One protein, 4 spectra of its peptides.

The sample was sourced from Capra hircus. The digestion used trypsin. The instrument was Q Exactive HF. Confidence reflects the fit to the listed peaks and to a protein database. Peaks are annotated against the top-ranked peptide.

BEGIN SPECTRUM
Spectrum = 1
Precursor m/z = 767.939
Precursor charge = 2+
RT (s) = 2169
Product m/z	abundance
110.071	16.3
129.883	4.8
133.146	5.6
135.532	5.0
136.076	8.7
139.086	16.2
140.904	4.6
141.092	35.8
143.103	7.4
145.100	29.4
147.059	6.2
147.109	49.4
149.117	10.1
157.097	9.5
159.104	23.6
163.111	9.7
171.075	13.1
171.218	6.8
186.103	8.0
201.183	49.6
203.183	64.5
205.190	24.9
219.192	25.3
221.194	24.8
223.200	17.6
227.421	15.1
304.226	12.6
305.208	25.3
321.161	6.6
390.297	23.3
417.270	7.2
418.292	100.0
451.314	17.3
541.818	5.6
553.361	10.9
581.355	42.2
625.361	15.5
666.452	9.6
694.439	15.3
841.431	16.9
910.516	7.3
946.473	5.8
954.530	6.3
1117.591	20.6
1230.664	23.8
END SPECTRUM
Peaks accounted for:
451.314 → y1
625.361 → y2
841.431 → y4
954.530 → y5
1117.591 → y6
418.292 → b1
581.355 → b2
694.439 → b3
910.516 → b5
390.297 → a1
553.361 → a2
666.452 → a3
136.076 → Imm-Y
305.208 → intact tag
Best candidate: [iTRAQ8plex]-IYLSEC[Propionamide]K[iTRAQ8plex] 90%

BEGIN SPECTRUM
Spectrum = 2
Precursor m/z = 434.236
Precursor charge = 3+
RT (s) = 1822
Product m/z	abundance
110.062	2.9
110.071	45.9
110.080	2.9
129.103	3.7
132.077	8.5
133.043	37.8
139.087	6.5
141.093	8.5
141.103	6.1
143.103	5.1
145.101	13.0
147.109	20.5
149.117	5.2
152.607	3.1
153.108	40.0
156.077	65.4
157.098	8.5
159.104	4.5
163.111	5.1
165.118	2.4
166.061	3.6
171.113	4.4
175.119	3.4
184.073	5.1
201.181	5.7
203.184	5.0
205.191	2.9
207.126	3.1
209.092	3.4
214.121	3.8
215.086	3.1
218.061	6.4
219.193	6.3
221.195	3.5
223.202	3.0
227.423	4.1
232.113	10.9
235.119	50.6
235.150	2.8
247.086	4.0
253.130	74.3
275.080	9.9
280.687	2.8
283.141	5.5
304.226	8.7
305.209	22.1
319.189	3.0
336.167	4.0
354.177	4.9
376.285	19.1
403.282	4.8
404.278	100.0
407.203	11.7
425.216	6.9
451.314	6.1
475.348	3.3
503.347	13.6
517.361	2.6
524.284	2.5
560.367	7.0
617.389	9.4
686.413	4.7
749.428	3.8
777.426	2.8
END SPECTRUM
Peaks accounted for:
156.077 → y1
253.130 → y2
354.177 → y3
425.216 → y4
524.284 → y5
404.278 → b1
503.347 → b2
560.367 → b3
617.389 → b4
777.426 → b5
235.119 → y2-H2O
336.167 → y3-H2O
407.203 → y4-H2O
376.285 → a1
475.348 → a2
749.428 → a5
129.103 → int. VG-CO
157.098 → int. VG
171.113 → int. VA
214.121 → int. VGG
218.061 → int. GC[Carbamidomethyl]
275.080 → int. GGC[Carbamidomethyl]
110.071 → Imm-H
133.043 → Imm-C(cam)
Best candidate: [iTRAQ8plex]-VVGGC[Carbamidomethyl]VATPH 99%

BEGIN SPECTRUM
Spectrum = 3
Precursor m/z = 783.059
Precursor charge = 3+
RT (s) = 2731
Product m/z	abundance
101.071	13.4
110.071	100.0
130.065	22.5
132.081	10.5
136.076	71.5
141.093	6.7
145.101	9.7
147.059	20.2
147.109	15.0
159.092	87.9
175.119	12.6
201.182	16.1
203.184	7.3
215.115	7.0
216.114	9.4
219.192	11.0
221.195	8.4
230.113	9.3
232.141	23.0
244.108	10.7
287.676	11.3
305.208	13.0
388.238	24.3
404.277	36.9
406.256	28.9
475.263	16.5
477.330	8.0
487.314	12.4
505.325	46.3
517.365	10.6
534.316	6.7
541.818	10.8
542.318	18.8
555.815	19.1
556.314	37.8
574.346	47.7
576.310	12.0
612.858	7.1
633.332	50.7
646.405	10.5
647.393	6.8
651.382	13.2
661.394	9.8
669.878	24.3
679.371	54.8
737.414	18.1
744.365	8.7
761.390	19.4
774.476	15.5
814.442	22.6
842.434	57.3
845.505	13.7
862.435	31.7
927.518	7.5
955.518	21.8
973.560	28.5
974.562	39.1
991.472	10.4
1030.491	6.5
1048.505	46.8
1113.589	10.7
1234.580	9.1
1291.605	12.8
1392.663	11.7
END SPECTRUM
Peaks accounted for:
175.119 → y1
232.141 → y2
388.238 → y4
475.263 → y5
576.310 → y6
633.332 → y7
761.390 → y8
862.435 → y9
991.472 → y10
1048.505 → y11
1234.580 → y12
1291.605 → y13
1392.663 → y14
406.256 → b1
505.325 → b2
679.371 → b3
842.434 → b4
955.518 → b5
1113.589 → b7
215.115 → y2-NH3
744.365 → y8-NH3
1030.491 → y11-H2O
487.314 → b2-H2O
477.330 → a2
651.382 → a3
814.442 → a4
216.114 → int. GW-CO
230.113 → int. TQ
244.108 → int. GW
101.071 → Imm-Q
136.076 → Imm-Y
159.092 → Imm-W
Best candidate: [iTRAQ8plex]-TVC[Propionamide]YITGWGETQGTSGVGR 90%

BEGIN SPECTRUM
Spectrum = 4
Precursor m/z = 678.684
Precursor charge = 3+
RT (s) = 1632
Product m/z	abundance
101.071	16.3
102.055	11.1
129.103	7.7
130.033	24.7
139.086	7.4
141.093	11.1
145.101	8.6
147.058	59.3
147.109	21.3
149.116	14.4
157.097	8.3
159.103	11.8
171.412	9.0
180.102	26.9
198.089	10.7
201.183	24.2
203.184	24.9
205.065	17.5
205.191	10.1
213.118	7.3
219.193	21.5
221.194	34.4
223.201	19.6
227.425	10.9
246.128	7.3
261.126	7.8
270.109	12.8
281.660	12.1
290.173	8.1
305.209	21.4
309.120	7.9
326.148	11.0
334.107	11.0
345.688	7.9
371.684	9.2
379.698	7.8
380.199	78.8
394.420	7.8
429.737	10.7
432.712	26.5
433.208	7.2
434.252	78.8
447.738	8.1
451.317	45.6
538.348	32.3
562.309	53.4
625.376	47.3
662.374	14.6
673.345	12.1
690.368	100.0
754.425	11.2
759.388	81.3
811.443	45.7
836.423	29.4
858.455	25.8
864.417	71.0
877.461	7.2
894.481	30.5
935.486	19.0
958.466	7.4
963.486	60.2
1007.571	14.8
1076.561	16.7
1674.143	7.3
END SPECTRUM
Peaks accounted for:
451.317 → y1
538.348 → y2
625.376 → y3
754.425 → y4
811.443 → y5
958.466 → y6
434.252 → b1
562.309 → b2
690.368 → b3
864.417 → b4
963.486 → b5
1076.561 → b6
894.481 → y6-CH4SO
673.345 → b3-NH3
662.374 → a3
836.423 → a4
935.486 → a5
334.107 → int. M[Oxidation]GE
101.071 → Imm-Q
102.055 → Imm-E
305.209 → intact tag
Best candidate: [iTRAQ8plex]-EQQC[Propionamide]VIM[Oxidation]GESSK[iTRAQ8plex] 90%

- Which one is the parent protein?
  Plasminogen (PLG, A0A452E7A0).

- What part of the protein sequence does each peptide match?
  EQQCVIMGESSK (77-88), IYLSECK (105-111), VVGGCVATPH (587-596), TVCYITGWGETQGTSGVGR (703-721).

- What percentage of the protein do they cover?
  48/816 residues (6%).